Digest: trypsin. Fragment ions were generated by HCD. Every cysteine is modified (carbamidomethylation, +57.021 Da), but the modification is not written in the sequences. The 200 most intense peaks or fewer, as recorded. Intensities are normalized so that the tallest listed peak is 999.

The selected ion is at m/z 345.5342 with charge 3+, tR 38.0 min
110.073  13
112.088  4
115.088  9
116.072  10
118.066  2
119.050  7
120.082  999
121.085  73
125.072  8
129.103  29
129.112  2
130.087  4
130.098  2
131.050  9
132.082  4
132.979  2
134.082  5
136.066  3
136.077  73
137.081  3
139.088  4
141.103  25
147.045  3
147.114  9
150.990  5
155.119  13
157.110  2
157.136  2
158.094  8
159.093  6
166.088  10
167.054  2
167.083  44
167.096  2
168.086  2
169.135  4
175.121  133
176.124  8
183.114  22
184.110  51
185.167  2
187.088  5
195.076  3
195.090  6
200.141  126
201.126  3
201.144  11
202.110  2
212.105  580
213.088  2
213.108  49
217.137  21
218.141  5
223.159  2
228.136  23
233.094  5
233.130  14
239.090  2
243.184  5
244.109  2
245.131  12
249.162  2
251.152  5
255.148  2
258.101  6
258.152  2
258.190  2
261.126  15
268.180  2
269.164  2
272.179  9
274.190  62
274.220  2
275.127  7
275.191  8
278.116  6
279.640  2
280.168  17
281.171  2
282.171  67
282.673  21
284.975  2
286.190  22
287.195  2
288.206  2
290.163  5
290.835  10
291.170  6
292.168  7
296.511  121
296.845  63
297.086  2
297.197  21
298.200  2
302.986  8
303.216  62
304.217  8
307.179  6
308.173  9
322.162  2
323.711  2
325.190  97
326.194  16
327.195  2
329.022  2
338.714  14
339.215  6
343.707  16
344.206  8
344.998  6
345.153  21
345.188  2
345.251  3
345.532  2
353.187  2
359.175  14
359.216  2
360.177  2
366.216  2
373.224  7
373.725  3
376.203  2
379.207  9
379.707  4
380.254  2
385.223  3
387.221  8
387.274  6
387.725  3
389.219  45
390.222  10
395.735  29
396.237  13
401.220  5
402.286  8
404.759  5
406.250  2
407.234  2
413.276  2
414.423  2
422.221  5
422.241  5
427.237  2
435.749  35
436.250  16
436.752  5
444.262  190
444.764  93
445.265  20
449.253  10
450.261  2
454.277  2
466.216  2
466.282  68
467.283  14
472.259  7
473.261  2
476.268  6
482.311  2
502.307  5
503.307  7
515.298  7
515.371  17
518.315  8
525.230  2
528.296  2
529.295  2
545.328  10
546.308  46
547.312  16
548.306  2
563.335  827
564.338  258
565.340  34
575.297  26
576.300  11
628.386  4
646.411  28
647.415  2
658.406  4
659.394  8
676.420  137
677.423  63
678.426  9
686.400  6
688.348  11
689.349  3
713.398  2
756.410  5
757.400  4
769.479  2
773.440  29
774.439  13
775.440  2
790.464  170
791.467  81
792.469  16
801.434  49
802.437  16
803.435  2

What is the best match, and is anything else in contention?
1. FPNIPYKR, almost certain, 99%

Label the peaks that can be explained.
112.088 imm R-NH3 | 120.082 imm F | 121.085 imm F iso1 | 136.077 imm Y | 137.081 imm Y iso1 | 157.110 y1-H2O | 158.094 y1-NH3 | 175.121 y1 | 176.124 y1 iso1 | 184.110 internal PN-CO | 200.141 internal NI-CO | 201.144 internal NI-CO iso1 | 212.105 internal PN | 213.108 internal PN iso1 | 217.137 a2 | 218.141 a2 iso1 | 228.136 internal NI | 233.130 internal PY-CO | 245.131 b2 | 261.126 internal PY | 282.171 y4^2 | 282.673 y4^2 iso1 | 286.190 y2-NH3 | 287.195 y2-NH3 iso1 | 292.168 internal YK | 296.511 y7^3 | 296.845 y7^3 iso1 | 303.216 y2 | 304.217 y2 iso1 | 325.190 internal PNI | 326.194 internal PNI iso1 | 327.195 internal PNI iso2 | 338.714 y5^2 | 339.215 y5^2 iso1 | 345.532 precursor^3 | 359.175 b3 | 360.177 b3 iso1 | 387.221 y6-NH3^2 | 387.725 y6-NH3^2 iso1 | 389.219 internal PYK | 390.222 internal PYK iso1 | 395.735 y6^2 | 396.237 y6^2 iso1 | 422.241 internal PNIP | 435.749 y7-NH3^2 | 436.250 y7-NH3^2 iso1 | 436.752 y7-NH3^2 iso2 | 444.262 y7^2 | 444.764 y7^2 iso1 | 445.265 y7^2 iso2 | 449.253 y3-NH3 | 450.261 y3-NH3 iso1 | 466.282 y3 | 467.283 y3 iso1 | 472.259 b4 | 473.261 b4 iso1 | 502.307 internal IPYK | 545.328 y4-H2O | 546.308 y4-NH3 | 547.312 y4-NH3 iso1 | 563.335 y4 | 564.338 y4 iso1 | 565.340 y4 iso2 | 659.394 y5-NH3 | 676.420 y5 | 677.423 y5 iso1 | 678.426 y5 iso2 | 773.440 y6-NH3 | 774.439 y6-NH3 iso1 | 775.440 y6-NH3 iso2 | 790.464 y6 | 791.467 y6 iso1 | 792.469 y6 iso2